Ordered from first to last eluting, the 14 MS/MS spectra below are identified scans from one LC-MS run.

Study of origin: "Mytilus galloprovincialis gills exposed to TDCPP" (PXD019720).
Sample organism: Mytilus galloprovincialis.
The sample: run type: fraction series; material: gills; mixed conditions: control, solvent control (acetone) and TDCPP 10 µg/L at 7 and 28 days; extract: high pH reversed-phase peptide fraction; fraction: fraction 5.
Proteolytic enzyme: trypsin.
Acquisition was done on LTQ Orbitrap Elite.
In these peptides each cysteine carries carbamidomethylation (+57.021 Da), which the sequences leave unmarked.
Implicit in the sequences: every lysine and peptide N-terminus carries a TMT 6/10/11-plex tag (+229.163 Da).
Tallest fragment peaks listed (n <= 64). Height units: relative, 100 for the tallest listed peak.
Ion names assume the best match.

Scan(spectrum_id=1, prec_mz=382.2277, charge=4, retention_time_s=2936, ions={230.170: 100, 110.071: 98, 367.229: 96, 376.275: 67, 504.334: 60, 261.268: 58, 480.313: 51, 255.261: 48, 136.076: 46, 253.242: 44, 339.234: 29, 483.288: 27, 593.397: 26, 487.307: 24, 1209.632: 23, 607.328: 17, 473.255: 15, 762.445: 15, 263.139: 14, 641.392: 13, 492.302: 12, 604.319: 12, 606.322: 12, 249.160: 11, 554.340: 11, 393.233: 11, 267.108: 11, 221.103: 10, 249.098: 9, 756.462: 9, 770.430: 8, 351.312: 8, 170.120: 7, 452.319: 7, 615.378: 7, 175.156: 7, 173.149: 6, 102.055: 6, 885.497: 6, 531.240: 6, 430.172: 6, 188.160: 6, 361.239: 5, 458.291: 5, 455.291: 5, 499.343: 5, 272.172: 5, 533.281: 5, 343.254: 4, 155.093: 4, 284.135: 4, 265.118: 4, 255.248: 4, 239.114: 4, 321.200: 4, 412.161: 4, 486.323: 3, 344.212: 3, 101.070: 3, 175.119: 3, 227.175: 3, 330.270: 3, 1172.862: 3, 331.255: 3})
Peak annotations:
* 101.070 = imm. Q
* 102.055 = imm. E
* 110.071 = imm. H
* 136.076 = imm. Y
* 227.175 = internal LL
* 230.170 = whole tag
* 239.114 = internal EH-CO
* 249.098 = internal EH-H2O
* 267.108 = internal EH
* 321.200 = y3^2
* 339.234 = a1
* 367.229 = b1
* 376.275 = y1
* 412.161 = internal YEH-H2O
* 430.172 = internal YEH
* 452.319 = a2
* 480.313 = b2
* 486.323 = y2-H2O
* 487.307 = y2-NH3
* 504.334 = y2
* 593.397 = b3
* 641.392 = y3
* 756.462 = b4
* 770.430 = y4
* 885.497 = b5
Top candidate: HLLYEHQK - 99%
PTMs: only the fixed ones
Theoretical neutral mass: 1524.8818 Da
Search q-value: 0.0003

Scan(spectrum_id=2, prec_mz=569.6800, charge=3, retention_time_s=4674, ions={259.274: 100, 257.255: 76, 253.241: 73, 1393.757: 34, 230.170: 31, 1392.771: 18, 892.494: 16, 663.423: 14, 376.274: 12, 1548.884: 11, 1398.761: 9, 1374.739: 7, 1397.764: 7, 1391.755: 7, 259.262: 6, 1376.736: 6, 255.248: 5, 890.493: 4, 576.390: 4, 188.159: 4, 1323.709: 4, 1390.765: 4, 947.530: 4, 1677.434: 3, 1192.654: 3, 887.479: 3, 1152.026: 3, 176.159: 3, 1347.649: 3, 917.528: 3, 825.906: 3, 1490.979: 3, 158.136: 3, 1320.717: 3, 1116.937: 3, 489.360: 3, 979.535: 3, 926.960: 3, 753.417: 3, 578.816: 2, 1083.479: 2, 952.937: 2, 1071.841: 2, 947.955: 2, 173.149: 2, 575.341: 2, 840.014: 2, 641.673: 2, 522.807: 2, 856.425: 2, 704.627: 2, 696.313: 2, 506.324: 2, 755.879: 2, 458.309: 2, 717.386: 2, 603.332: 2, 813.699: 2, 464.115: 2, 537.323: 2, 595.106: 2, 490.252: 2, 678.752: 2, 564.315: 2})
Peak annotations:
* 230.170 = whole tag
* 376.274 = y1
* 489.360 = y2
* 522.807 = b5^2
* 576.390 = y3
* 663.423 = y4
* 892.494 = y6
Top candidate: LKDNDSSLK - 90%
PTMs: only the fixed ones
Theoretical neutral mass: 1706.0183 Da
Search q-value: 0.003
Organism: Mytilus galloprovincialis

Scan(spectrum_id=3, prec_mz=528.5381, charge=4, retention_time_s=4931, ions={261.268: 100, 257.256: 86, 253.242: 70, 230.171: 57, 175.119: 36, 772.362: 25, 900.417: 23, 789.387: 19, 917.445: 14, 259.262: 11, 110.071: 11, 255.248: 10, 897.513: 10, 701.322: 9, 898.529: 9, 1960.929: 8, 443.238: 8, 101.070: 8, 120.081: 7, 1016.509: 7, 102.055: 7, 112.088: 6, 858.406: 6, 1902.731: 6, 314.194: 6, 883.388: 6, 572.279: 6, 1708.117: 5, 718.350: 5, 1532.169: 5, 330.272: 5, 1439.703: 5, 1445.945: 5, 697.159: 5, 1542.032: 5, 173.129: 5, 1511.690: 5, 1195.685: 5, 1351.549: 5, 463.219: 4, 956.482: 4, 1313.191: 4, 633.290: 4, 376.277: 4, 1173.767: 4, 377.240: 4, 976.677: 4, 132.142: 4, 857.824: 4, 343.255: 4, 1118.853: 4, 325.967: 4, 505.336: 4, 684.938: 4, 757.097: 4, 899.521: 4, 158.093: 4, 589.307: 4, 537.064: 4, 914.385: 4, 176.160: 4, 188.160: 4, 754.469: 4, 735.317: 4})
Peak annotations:
* 101.070 = imm. Q
* 102.055 = imm. E
* 112.088 = imm. R-NH3
* 120.081 = imm. F
* 158.093 = y1-NH3
* 175.119 = y1
* 230.171 = whole tag
* 314.194 = y2-NH3
* 377.240 = b1
* 443.238 = y3-NH3
* 572.279 = y4-NH3
* 589.307 = y4
* 701.322 = y5-NH3
* 718.350 = y5
* 772.362 = y6-NH3
* 789.387 = y6
* 900.417 = y7-NH3
* 917.445 = y7
* 1016.509 = y8
Top candidate: FKEMTVQAEEERR - 99%
PTMs: only the fixed ones
Theoretical neutral mass: 2110.1247 Da
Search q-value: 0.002

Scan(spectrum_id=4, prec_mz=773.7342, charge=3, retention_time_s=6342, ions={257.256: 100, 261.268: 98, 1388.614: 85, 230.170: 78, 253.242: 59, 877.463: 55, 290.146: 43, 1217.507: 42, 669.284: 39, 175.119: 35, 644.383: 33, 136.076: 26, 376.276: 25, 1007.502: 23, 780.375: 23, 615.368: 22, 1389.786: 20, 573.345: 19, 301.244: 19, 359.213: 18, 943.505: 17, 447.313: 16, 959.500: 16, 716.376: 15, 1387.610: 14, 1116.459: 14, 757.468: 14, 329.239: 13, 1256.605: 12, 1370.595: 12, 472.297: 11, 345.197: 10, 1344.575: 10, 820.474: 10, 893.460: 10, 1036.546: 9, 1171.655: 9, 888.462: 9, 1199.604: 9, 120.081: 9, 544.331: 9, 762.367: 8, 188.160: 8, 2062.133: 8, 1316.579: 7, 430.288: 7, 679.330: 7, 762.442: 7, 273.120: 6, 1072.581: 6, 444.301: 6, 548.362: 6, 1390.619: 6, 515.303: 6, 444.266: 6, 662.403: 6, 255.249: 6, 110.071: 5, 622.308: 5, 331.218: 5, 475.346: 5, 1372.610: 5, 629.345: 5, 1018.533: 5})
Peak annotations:
* 136.076 = imm. Y
* 230.170 = whole tag
* 376.276 = y1
* 430.288 = y2-NH3
* 447.313 = y2
* 548.362 = y3
* 622.308 = b4
* 662.403 = y4
* 679.330 = b5
* 716.376 = b6-CH4SO
* 762.367 = b6-H2O
* 780.375 = b6
* 820.474 = y6
* 893.460 = b7
* 943.505 = b8-CH4SO
* 1007.502 = b8
* 1018.533 = y8-H2O
* 1036.546 = y8
* 1199.604 = y9
Top candidate: GSTM(+15.99)GTLNIYSEGTNTAK - 99%
PTMs: oxidation on M4
Theoretical neutral mass: 2318.1830 Da
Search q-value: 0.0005

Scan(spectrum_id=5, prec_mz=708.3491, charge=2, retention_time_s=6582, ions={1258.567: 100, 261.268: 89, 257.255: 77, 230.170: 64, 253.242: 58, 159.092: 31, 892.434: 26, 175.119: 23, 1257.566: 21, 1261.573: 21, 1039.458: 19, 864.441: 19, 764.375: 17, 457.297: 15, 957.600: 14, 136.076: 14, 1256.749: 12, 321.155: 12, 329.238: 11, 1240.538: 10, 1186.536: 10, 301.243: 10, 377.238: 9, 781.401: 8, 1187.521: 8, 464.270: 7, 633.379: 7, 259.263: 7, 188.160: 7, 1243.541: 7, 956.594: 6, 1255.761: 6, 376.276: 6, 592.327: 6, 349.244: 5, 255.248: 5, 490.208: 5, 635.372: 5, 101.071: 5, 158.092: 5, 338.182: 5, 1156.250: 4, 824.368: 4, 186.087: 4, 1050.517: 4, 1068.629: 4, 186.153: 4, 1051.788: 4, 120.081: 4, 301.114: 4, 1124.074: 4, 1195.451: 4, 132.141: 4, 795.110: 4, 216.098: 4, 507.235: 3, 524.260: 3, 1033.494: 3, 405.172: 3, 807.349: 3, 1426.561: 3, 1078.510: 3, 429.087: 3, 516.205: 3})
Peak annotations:
* 101.071 = imm. Q
* 120.081 = imm. F
* 136.076 = imm. Y
* 158.092 = y1-NH3
* 159.092 = imm. W
* 175.119 = y1
* 230.170 = whole tag
* 301.114 = internal QDG
* 321.155 = y2-NH3
* 338.182 = y2
* 349.244 = a1
* 377.238 = b1
* 464.270 = b2
* 507.235 = y3-NH3
* 524.260 = y3
* 592.327 = b3
* 764.375 = b5
* 824.368 = y6
* 864.441 = a6
* 892.434 = b6
* 1039.458 = y8
* 1050.517 = a7
* 1078.510 = b7
Top candidate: FSQDGQWYR - 99%
PTMs: only the fixed ones
Theoretical neutral mass: 1414.6833 Da
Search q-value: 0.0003
Organism: Mytilus galloprovincialis

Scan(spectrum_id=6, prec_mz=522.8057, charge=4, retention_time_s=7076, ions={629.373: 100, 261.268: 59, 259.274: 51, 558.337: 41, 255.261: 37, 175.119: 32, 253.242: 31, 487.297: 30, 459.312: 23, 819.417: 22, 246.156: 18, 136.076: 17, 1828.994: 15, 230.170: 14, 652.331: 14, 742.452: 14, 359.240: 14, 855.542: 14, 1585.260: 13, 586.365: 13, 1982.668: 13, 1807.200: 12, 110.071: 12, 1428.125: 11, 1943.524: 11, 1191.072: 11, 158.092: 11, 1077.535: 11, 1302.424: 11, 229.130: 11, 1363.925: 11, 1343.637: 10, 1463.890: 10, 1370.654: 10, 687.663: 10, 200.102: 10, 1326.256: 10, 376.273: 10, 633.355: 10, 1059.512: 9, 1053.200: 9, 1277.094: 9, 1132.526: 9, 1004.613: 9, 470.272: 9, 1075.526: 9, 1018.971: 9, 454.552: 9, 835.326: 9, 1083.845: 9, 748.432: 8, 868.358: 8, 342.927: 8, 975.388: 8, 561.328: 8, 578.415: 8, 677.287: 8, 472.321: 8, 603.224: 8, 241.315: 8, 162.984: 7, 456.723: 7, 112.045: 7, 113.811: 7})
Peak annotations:
* 158.092 = y1-NH3
* 175.119 = y1
* 229.130 = y2-NH3
* 230.170 = whole tag
* 246.156 = y2
* 359.240 = y3
* 470.272 = y4-NH3
* 487.297 = y4
* 558.337 = y5
* 629.373 = y6
* 742.452 = y7
* 855.542 = y8
Top candidate: RDKEMDLLAAQLAR - 99%
PTMs: only the fixed ones
Theoretical neutral mass: 2087.1927 Da
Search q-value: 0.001
Organism: Mytilus galloprovincialis

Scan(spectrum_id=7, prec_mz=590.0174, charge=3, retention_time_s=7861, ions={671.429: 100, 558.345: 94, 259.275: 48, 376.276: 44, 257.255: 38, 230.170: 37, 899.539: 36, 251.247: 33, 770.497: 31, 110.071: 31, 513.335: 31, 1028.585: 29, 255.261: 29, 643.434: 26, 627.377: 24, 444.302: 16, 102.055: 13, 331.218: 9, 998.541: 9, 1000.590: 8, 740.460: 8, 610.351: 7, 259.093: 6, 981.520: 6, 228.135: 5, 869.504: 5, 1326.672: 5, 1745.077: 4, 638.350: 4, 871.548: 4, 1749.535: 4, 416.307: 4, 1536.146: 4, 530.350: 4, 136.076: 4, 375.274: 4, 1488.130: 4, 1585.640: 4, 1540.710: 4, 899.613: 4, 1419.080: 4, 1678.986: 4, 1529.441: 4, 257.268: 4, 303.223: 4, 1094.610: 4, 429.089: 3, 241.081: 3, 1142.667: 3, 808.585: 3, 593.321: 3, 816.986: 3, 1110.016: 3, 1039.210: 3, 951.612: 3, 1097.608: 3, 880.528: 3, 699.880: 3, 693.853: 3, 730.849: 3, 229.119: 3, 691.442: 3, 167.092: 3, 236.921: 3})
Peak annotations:
* 102.055 = imm. E
* 110.071 = imm. H
* 228.135 = internal LN
* 229.119 = internal VE
* 230.170 = whole tag
* 241.081 = internal EE-H2O
* 259.093 = internal EE
* 303.223 = a1
* 331.218 = b1
* 376.276 = y1
* 416.307 = a2
* 444.302 = b2
* 513.335 = y2
* 530.350 = a3
* 558.345 = b3
* 610.351 = y3-NH3
* 627.377 = y3
* 643.434 = a4
* 671.429 = b4
* 740.460 = y4
* 770.497 = b5
* 869.504 = y5
* 871.548 = a6
* 899.539 = b6
* 981.520 = y6-NH3
* 998.541 = y6
* 1000.590 = a7
* 1028.585 = b7
* 1097.608 = y7
Top candidate: TLNLVEELNHK - 99%
PTMs: only the fixed ones
Theoretical neutral mass: 1767.0296 Da
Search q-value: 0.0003
Organism: Mytilus galloprovincialis

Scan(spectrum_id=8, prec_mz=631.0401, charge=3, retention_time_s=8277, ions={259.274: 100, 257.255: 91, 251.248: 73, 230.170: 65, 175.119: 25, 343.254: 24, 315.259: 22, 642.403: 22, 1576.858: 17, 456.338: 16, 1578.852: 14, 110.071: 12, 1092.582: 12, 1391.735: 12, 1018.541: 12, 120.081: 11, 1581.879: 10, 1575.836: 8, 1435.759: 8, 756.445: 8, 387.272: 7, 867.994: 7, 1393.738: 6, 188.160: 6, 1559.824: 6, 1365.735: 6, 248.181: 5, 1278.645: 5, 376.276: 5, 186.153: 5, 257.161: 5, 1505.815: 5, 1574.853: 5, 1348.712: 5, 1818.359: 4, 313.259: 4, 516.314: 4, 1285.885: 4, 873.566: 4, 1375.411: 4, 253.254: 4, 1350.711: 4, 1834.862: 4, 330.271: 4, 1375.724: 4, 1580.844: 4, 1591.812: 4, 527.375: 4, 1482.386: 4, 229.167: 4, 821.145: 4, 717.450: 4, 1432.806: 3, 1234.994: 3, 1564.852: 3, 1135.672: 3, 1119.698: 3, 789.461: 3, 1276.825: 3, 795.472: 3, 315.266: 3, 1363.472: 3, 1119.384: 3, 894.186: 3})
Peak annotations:
* 120.081 = imm. F
* 175.119 = y1
* 230.170 = whole tag
* 257.161 = y2-NH3
* 315.259 = a1
* 343.254 = b1
* 387.272 = y3
* 456.338 = b2
* 516.314 = y4
* 527.375 = b3
* 642.403 = b4
* 756.445 = b5
* 873.566 = y5
* 1018.541 = b7
* 1135.672 = y7
Top candidate: ILADNFDKELVR - 99%
PTMs: only the fixed ones
Theoretical neutral mass: 1890.0980 Da
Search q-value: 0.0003
Organism: Mytilus galloprovincialis

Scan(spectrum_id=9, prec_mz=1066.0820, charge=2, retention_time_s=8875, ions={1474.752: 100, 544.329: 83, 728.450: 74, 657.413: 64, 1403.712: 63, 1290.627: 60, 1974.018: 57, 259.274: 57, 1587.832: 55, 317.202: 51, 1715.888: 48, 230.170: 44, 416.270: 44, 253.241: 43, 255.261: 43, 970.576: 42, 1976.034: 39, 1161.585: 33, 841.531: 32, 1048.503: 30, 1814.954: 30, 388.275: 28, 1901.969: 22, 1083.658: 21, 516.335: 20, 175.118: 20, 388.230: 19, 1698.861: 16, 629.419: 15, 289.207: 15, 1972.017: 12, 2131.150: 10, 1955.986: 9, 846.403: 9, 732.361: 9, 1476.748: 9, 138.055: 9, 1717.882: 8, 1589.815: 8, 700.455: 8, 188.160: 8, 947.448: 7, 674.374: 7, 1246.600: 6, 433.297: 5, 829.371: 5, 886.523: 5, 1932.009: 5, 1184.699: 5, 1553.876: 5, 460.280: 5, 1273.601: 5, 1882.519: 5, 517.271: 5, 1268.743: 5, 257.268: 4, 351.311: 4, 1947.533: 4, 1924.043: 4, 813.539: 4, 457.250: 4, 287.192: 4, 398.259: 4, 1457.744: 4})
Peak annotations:
* 175.118 = y1
* 230.170 = whole tag
* 289.207 = a1
* 317.202 = b1
* 388.230 = y4
* 388.275 = a2
* 398.259 = b2-H2O
* 416.270 = b2
* 516.335 = a3
* 517.271 = y5
* 544.329 = b3
* 629.419 = a4
* 657.413 = b4
* 700.455 = a5
* 728.450 = b5
* 732.361 = y7
* 813.539 = a6
* 841.531 = b6
* 846.403 = y8
* 947.448 = y9
* 970.576 = b7
* 1048.503 = y10
* 1083.658 = b8
* 1161.585 = y11
* 1184.699 = b9
* 1273.601 = y12-NH3
* 1290.627 = y12
* 1403.712 = y13
* 1474.752 = y14
* 1587.832 = y15
* 1698.861 = y16-NH3
* 1715.888 = y16
* 1814.954 = b15
* 2131.150 = p
Top candidate: SVQLAIEITTNSQEAAAR - 99%
PTMs: only the fixed ones
Theoretical neutral mass: 2130.1484 Da
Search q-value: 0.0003
Organism: Mytilus galloprovincialis

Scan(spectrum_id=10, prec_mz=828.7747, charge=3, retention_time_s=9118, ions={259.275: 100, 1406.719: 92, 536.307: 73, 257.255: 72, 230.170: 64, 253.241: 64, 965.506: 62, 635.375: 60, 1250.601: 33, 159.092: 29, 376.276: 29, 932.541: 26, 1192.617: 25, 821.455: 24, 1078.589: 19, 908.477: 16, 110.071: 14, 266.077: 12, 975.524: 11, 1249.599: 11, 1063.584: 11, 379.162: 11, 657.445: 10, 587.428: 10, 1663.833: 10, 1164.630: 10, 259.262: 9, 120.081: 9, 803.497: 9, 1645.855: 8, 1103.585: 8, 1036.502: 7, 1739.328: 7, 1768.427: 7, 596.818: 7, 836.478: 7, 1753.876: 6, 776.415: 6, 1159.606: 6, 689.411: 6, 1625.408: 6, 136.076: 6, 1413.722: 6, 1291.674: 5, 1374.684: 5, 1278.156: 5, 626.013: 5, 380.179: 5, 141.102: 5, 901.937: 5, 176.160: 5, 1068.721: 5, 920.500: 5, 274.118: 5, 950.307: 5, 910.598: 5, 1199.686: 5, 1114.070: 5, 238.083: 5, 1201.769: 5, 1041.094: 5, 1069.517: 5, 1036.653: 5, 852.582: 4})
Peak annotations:
* 159.092 = imm. W
* 230.170 = whole tag
* 274.118 = internal SW
* 376.276 = y1
* 536.307 = y2
* 587.428 = b1
* 596.818 = b6^2
* 635.375 = y3
* 803.497 = b3
* 821.455 = y4
* 908.477 = y5
* 932.541 = b4
* 965.506 = y6
* 1063.584 = b5
* 1078.589 = y7
* 1164.630 = a6
* 1192.617 = b6
* 1291.674 = b7
* 1406.719 = b8
* 1645.855 = b11-H2O
* 1663.833 = b11
Top candidate: KSEEMEVDIGSWVCK - 99%
PTMs: only the fixed ones
Theoretical neutral mass: 2483.3009 Da
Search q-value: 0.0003
Organism: Mytilus galloprovincialis

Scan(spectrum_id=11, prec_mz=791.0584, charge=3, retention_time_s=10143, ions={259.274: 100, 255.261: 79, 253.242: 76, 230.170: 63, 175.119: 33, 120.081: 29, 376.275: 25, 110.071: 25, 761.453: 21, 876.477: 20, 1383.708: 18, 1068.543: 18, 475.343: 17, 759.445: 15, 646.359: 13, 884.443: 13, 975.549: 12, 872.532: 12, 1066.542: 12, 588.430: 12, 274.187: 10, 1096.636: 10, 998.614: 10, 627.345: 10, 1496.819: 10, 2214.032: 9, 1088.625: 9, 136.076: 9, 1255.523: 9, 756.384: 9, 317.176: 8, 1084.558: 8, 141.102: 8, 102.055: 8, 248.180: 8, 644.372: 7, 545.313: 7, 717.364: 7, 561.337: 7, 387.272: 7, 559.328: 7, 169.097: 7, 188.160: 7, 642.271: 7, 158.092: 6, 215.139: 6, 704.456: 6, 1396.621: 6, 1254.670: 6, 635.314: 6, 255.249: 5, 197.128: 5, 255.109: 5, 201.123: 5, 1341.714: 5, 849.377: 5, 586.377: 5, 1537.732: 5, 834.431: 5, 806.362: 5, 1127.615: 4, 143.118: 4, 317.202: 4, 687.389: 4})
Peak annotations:
* 102.055 = imm. E
* 120.081 = imm. F
* 158.092 = y1-NH3
* 175.119 = y1
* 230.170 = whole tag
* 561.337 = y5
* 642.271 = b8^2
* 761.453 = y7
* 834.431 = b5
* 849.377 = b12^2
* 876.477 = y8
* 975.549 = y9
* 1088.625 = y10
* 1396.621 = b9
* 1537.732 = y13
Top candidate: GFREDCCELVDSLITATR - 90%
PTMs: only the fixed ones
Theoretical neutral mass: 2370.1511 Da
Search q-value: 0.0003
Organism: Mytilus galloprovincialis

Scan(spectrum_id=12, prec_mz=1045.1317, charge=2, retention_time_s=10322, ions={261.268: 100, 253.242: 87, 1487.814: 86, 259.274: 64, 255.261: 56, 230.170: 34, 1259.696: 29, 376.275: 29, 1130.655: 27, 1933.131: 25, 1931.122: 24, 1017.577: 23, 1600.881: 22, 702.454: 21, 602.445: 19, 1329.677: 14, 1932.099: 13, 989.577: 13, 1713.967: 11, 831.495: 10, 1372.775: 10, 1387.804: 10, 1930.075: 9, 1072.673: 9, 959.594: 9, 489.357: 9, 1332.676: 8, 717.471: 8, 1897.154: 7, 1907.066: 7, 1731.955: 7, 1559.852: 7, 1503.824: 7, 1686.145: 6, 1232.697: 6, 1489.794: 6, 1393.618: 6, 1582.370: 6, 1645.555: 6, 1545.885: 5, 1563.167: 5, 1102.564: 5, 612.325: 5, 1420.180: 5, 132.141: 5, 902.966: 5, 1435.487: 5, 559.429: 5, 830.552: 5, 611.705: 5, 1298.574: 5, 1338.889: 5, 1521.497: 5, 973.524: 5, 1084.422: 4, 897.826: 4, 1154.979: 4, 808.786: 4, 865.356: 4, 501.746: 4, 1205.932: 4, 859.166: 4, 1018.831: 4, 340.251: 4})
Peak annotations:
* 230.170 = whole tag
* 376.275 = y1
* 489.357 = y2
* 559.429 = a1
* 602.445 = y3
* 702.454 = b2
* 717.471 = y4
* 830.552 = y5
* 831.495 = b3
* 959.594 = y6
* 989.577 = a4
* 1017.577 = b4
* 1072.673 = y7
* 1130.655 = b5
* 1259.696 = b6
* 1372.775 = b7
* 1387.804 = y9
* 1487.814 = b8
* 1600.881 = b9
* 1713.967 = b10
Top candidate: KDEWLELDLIK - 99%
PTMs: only the fixed ones
Theoretical neutral mass: 2088.2439 Da
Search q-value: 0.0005

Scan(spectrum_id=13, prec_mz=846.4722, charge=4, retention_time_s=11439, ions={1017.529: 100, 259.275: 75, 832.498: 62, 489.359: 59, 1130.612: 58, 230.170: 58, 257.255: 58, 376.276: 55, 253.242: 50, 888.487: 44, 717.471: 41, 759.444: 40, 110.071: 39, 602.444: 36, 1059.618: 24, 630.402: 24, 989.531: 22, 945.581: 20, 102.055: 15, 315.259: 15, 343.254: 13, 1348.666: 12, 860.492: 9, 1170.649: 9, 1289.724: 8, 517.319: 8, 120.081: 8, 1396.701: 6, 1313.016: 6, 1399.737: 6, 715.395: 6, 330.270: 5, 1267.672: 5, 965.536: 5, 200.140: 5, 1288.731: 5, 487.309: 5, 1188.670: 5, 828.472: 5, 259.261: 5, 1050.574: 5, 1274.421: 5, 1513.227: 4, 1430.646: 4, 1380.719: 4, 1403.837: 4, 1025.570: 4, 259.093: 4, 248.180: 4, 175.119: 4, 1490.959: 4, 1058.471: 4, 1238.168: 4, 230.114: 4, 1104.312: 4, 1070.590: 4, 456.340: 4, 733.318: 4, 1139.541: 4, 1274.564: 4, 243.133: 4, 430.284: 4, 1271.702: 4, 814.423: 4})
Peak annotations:
* 102.055 = imm. E
* 110.071 = imm. H
* 230.114 = internal TQ
* 230.170 = whole tag
* 243.133 = internal LE
* 259.093 = internal EE
* 315.259 = a1
* 343.254 = b1
* 376.276 = y1
* 430.284 = b2
* 487.309 = internal EK
* 489.359 = y2
* 517.319 = b3
* 602.444 = y3
* 630.402 = b4
* 715.395 = internal EKNN
* 717.471 = y4
* 759.444 = b5
* 832.498 = y5
* 860.492 = a6
* 888.487 = b6
* 945.581 = y6
* 989.531 = a7
* 1017.529 = b7
* 1059.618 = y7
* 1130.612 = b8
* 1170.649 = y8-NH3
* 1267.672 = b9
* 1271.702 = y9-NH3
* 1288.731 = y9
Top candidate: ISSLEEELHEKNNITQNLDDLLK - 99%
PTMs: only the fixed ones
Theoretical neutral mass: 3381.8600 Da
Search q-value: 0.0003
Organism: Mytilus galloprovincialis

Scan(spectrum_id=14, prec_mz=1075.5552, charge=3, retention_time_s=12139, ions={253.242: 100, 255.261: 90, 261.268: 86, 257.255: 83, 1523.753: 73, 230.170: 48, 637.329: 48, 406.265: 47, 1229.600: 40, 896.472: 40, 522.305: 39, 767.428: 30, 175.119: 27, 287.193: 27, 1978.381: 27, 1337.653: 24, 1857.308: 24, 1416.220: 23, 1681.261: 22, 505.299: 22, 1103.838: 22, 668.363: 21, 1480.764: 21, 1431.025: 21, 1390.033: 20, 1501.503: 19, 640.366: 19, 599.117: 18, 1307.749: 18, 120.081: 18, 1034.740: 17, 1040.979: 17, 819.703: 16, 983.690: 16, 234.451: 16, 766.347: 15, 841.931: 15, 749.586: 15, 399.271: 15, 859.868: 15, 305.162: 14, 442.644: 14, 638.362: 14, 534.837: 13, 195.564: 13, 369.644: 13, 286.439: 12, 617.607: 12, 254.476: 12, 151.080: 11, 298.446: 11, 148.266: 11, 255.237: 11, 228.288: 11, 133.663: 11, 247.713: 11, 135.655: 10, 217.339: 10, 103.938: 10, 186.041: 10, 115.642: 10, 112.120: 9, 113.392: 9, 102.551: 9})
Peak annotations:
* 120.081 = imm. F
* 175.119 = y1
* 230.170 = whole tag
* 287.193 = b1
* 305.162 = y2-NH3
* 406.265 = a2
* 505.299 = b3
* 522.305 = y4
* 637.329 = y5
* 640.366 = a4
* 668.363 = b4
* 767.428 = b5
* 896.472 = b6
* 1229.600 = b9
* 1337.653 = y12
* 1523.753 = y14
Top candidate: GFAYVEFADKDSVTTAQALDDSLFR - 90%
PTMs: only the fixed ones
Theoretical neutral mass: 3223.6443 Da
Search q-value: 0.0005
Organism: Mytilus galloprovincialis